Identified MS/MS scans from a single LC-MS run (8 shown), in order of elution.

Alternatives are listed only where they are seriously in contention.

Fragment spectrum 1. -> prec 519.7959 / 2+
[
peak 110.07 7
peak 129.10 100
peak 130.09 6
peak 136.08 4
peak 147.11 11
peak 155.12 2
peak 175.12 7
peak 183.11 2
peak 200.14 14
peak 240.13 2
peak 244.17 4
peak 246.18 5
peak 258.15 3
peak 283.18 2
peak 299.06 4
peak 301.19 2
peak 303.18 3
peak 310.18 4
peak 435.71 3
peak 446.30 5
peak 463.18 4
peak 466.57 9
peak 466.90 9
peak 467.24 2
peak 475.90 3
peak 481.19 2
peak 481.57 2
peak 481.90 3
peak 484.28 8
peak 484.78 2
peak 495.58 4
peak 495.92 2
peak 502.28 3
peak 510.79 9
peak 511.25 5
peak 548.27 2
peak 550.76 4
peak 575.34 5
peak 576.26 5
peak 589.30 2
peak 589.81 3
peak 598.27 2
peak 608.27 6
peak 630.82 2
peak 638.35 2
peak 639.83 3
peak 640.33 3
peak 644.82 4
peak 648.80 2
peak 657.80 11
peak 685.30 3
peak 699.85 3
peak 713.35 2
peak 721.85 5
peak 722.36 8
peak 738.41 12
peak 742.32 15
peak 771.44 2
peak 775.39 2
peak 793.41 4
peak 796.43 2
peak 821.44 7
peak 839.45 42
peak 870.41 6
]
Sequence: AKTYESIVK (99%)
Source protein: DNA-directed RNA polymerase subunit beta (rpoB, F0RA30) | Stretches of unproven order: A1-K2, S6-I7
What each peak is:
- 129.10: y1-18
- 130.09: y1-17
- 136.08: immonium Y
- 147.11: y1
- 183.11: b2-17
- 200.14: b2
- 246.18: y2
- 283.18: b3-18
- 301.19: b3
- 446.30: y4
- 481.19: TYES internal
- 510.79: parent-18^2
- 575.34: y5
- 738.41: y6
- 775.39: b7-18
- 793.41: b7
- 821.44: y7-18
- 839.45: y7

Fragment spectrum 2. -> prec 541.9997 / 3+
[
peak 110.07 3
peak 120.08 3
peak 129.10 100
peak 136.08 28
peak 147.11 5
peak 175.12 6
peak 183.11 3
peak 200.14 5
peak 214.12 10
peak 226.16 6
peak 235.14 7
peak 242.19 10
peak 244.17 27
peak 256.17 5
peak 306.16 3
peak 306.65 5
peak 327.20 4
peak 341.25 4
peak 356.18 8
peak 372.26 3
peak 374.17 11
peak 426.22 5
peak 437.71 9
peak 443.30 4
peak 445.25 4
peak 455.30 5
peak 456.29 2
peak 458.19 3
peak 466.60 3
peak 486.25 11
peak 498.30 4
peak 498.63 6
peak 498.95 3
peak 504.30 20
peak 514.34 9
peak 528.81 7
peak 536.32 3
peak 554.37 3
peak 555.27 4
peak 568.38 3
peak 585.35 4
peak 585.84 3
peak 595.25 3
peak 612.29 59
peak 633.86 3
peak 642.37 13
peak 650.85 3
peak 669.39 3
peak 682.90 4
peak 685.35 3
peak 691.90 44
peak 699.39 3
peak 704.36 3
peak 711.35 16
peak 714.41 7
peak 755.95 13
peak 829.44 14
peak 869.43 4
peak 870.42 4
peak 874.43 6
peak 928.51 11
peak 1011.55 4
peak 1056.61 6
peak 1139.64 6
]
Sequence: IKVNIKVDAEAAKPK (99%)
Source protein: Iron-sulfur cluster carrier protein (Celly_0881, F0RD26) | Stretches of unproven order: A9-E10
What each peak is:
- 129.10: y1-18
- 147.11: y1
- 226.16: y2-18
- 242.19: b2
- 244.17: y2
- 327.20: VNI internal
- 341.25: b3
- 372.26: y3
- 443.30: y4
- 455.30: b4
- 456.29: IKVD internal
- 504.30: y14^3
- 514.34: y5
- 528.81: y10^2
- 536.32: parent-17^3
- 568.38: b5
- 585.35: y11^2
- 633.86: y12-17^2
- 642.37: y12^2
- 682.90: y13-18^2
- 691.90: y13^2
- 714.41: y7
- 755.95: y14^2
- 829.44: y8
- 928.51: y9
- 1056.61: y10

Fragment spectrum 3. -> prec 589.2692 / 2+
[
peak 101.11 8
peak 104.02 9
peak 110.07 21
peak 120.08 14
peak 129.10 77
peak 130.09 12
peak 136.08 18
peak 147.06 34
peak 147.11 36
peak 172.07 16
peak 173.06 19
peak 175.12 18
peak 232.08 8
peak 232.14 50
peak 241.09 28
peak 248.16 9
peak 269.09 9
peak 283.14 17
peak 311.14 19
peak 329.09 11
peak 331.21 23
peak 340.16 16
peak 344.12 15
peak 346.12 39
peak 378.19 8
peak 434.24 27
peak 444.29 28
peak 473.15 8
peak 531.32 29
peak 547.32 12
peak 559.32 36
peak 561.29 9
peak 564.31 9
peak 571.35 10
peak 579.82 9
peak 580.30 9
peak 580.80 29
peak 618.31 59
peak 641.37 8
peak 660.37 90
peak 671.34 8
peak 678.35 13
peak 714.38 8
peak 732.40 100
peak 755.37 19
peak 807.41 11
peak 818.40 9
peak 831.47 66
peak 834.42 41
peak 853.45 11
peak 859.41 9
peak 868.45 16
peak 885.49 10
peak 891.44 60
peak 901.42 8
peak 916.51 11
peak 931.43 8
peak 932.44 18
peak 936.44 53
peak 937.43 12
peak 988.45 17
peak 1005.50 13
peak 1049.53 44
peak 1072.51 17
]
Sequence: DGNGC[+71.0371]TDLVGR (90%)
Source protein: Two component regulator three Y domain-containing protein (Celly_0238, F0RH35)
What each peak is:
- 173.06: b2
- 175.12: y1
- 232.14: y2
- 269.09: b3-18
- 331.21: y3
- 344.12: b4
- 346.12: NGC[+71.0371] internal
- 444.29: y4
- 559.32: y5
- 660.37: y6
- 834.42: y7
- 891.44: y8
- 988.45: y9-17
Probably co-isolated: KLEENGFNVK/2 at m/z 589.32, with y1 147.11, y5 564.31, y6 678.35, y7 807.41, b7 818.40, y8 936.44, y9 1049.53

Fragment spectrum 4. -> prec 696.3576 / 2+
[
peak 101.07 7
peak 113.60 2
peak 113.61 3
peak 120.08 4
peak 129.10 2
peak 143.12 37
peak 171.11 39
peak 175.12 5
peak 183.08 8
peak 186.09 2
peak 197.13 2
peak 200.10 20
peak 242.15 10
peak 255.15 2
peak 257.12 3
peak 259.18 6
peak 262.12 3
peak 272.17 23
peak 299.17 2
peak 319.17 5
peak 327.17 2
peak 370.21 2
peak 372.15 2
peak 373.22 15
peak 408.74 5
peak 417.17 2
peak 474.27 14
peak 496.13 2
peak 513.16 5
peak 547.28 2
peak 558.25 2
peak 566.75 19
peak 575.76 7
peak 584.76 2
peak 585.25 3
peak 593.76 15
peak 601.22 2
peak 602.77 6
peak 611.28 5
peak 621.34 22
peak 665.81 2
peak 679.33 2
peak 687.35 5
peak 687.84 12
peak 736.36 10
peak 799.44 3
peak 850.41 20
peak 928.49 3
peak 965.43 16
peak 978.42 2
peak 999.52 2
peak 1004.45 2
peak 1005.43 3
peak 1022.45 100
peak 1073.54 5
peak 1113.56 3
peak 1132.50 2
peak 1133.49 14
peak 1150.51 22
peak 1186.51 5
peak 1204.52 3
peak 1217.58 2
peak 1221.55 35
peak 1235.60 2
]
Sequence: FNNAELRVESGR (90%)
Source protein: Carbohydrate binding family 6 (Celly_3114, F0RDX6) | Stretches of unproven order: F1-N2, N3-E5, L6-R7, V8-E9, S10-G11
What each peak is:
- 120.08: immonium F
- 175.12: y1
- 262.12: b2
- 319.17: y3
- 408.74: y7^2
- 547.28: y5
- 687.35: parent-18^2
- 687.84: parent-17^2
- 799.44: y7-17
- 928.49: y8-17
- 999.52: y9-17
- 1073.54: b9
- 1113.56: y10-17
- 1217.58: b11
Probably co-isolated: AVAQGDNDFTTPR/2 at m/z 696.33, with b2 171.11, b3 242.15, y2 272.17, b4 370.21, y3 373.22, y4 474.27, y5 621.34, y6 736.36, y7 850.41, y8 965.43, y9 1022.45, y10 1150.51, y11 1221.55

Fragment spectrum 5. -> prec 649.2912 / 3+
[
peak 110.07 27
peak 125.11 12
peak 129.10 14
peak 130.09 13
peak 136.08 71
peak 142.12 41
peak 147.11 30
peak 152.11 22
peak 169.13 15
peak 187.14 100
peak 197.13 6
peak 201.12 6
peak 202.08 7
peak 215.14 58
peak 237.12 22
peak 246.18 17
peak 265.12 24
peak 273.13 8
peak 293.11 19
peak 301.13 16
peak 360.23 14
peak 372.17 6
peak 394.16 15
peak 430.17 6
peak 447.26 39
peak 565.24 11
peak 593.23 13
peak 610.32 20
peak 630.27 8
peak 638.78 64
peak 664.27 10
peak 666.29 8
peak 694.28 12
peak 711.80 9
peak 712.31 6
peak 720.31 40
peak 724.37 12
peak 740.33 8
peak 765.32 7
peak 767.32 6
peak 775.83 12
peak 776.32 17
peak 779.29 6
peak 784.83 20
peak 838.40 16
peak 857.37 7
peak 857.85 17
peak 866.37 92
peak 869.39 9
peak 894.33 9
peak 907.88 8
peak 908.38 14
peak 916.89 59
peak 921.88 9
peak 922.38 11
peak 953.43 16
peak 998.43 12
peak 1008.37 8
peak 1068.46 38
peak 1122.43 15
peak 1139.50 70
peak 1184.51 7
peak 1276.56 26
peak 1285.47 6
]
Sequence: LTYEYHADDNNYSNVK (99%)
Source protein: Glyceraldehyde-3-phosphate dehydrogenase, type I (Celly_0009, F0REQ2) | Stretches of unproven order: S13-N14
What each peak is:
- 110.07: immonium H
- 129.10: y1-18
- 130.09: y1-17
- 136.08: immonium Y
- 147.11: y1
- 187.14: a2
- 197.13: b2-18
- 202.08: SN internal
- 215.14: b2
- 237.12: TY-28 internal
- 246.18: y2
- 265.12: TY internal
- 273.13: YH-28 internal
- 293.11: YE internal
- 301.13: YH internal
- 372.17: YHA internal
- 394.16: TYE internal
- 430.17: EYH internal
- 447.26: y4
- 610.32: y5
- 630.27: y11-17^2
- 638.78: y11^2
- 711.80: y12-17^2
- 720.31: y12^2
- 724.37: y6
- 775.83: y13-18^2
- 776.32: y13-17^2
- 784.83: y13^2
- 838.40: y7
- 857.85: y14-17^2
- 866.37: y14^2
- 907.88: y15-18^2
- 908.38: y15-17^2
- 916.89: y15^2
- 953.43: y8
- 1068.46: y9
- 1139.50: y10
- 1276.56: y11

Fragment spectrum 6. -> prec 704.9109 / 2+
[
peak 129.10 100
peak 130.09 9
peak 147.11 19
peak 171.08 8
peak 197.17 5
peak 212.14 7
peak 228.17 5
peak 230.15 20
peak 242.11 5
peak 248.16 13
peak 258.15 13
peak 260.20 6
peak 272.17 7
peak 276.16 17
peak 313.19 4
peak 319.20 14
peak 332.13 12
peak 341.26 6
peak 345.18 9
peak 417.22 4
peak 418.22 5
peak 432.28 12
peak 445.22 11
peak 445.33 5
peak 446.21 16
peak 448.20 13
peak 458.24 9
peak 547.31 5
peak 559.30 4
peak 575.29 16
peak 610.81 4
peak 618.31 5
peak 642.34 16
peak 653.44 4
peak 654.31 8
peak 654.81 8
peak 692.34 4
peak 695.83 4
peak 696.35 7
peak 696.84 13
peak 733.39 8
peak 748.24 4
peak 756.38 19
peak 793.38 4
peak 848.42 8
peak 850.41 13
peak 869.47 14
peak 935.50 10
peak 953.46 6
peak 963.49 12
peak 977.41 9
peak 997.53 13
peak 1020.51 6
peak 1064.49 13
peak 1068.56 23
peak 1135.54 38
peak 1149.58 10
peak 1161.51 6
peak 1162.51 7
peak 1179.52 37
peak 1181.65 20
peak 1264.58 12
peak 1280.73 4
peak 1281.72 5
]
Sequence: KVIAQINPC[+71.0371]VPR (90%)
Source protein: Acetyl-CoA hydrolase/transferase (Celly_2056, F0REA3)
What each peak is:
- 228.17: b2
- 272.17: y2
- 341.26: b3
- 642.34: y5
- 653.44: b6
- 756.38: y6
- 869.47: y7
- 997.53: y8
- 1068.56: y9
- 1181.65: y10
- 1280.73: y11

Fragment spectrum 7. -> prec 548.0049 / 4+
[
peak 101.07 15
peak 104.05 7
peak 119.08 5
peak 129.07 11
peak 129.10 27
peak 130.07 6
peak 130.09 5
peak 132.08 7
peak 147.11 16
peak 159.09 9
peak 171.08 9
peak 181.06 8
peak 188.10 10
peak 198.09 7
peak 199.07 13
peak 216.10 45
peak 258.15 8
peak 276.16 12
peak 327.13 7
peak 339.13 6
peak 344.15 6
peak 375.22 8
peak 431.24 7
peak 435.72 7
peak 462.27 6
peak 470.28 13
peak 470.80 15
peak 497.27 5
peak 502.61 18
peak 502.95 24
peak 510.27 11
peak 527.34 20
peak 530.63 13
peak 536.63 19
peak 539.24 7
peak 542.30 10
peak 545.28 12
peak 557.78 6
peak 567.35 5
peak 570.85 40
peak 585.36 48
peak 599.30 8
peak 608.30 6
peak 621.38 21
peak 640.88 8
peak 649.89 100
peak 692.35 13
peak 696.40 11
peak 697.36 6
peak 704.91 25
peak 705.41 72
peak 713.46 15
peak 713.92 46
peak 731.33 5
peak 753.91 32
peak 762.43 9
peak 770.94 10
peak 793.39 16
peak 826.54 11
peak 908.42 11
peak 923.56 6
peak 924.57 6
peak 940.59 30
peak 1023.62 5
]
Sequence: IADRYHNMLTMDSMPEHK (90%)
Source protein: (P)ppGpp synthetase I, SpoT/RelA (Celly_0277, F0RH74) | Stretches of unproven order: I1-N7, M8-L9, M11-D12, S13-M14, P15-H17
What each peak is:
- 104.05: immonium M
- 129.10: y1-18
- 130.09: y1-17
- 147.11: y1
- 435.72: b7^2
- 510.27: y4
- 557.78: b9^2
- 599.30: b10-18^2
- 608.30: b10^2
- 731.33: b12^2
Probably co-isolated: TNQGTSINLKPIVEK/3 at m/z 547.98, with b2 216.10, y2 276.16, b3 344.15, y3 375.22, y5 585.36, y7 826.54, y8 940.59

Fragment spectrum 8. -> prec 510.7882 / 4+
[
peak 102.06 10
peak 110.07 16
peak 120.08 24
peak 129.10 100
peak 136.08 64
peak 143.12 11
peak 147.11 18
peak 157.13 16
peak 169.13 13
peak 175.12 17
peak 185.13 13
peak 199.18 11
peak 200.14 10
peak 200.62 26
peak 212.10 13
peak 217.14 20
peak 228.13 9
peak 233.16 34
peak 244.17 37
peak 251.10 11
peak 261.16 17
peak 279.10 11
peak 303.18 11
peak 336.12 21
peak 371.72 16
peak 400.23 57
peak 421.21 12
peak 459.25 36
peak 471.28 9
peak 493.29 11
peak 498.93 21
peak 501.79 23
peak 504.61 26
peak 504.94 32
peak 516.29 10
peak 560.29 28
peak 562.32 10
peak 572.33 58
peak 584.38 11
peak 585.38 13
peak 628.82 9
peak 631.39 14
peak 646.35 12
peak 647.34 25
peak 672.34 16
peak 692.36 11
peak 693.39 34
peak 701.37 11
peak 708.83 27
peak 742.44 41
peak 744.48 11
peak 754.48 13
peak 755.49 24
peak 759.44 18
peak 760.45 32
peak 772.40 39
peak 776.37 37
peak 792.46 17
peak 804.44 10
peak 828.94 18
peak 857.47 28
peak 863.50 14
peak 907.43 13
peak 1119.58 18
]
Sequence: AKALISISHPNFREELSK (90%)
Source protein: Acetyl-CoA hydrolase/transferase (Celly_2056, F0REA3) | Stretches of unproven order: A1-K2, A3-L4, P10-S17
What each peak is:
- 102.06: immonium E
- 110.07: immonium H
- 120.08: immonium F
- 129.10: y1-18
- 147.11: y1
- 200.14: b2
- 459.25: y4-17
- 560.29: y9^2
- 584.38: b6
- 628.82: y10^2
- 672.34: y11^2
- 772.40: y13^2
- 828.94: y14^2
- 1119.58: y9

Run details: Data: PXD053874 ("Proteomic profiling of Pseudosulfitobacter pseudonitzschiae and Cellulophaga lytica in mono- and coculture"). Species listed for the study: Cellulophaga lytica and Pseudosulfitobacter pseudonitzschiae. Sample conditions: material: cells from agar colonies; medium: RMAR agar (1.2% agar). Protein cleavage by trypsin. The instrument was Orbitrap Exploris 480, and the fragmentation method was HCD.